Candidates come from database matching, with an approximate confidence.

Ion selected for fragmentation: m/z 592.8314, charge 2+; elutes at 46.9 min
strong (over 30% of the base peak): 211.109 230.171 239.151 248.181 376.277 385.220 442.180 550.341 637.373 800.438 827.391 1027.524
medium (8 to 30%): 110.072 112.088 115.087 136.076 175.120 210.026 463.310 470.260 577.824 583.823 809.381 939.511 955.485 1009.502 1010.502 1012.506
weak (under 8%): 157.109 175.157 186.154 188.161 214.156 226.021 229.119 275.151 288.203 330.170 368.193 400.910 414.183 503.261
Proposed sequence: [Acetyl]-SVRYSSSK[TMT6plex]
Estimated probability: 99%
Competing matches: none close
Formula: C48[13C]4H86N13[15N]O17
Monoisotopic mass: 1183.6400 Da
Error: +7.0 ppm
Protein match: Keratin, type I cytoskeletal 10 (KRT10, P13645)
Protein positions: 2-9
Protein's organism: Homo sapiens
Measured neutral mass: 1183.648 Da
Stretches of unproven order: S1-V2
Assignments:
* 376.277 = y1+
* 463.310 = y2+
* 550.341 = y3+
* 637.373 = y4+
* 800.438 = y5+
* 229.119 = b2+
* 385.220 = b3+
* 809.381 = b7+
* 939.511 = y6-NH3+
* 470.260 = y6-NH3++
* 211.109 = b2-H2O+
* 368.193 = b3-NH3+
* 583.823 = parent-H2O++
* 112.088 = Imm-R-NH3
* 136.076 = Imm-Y
* 230.171 = whole tag

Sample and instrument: Sample: Mus musculus. The digestion used trypsin. Analysis was carried out on Q Exactive HF.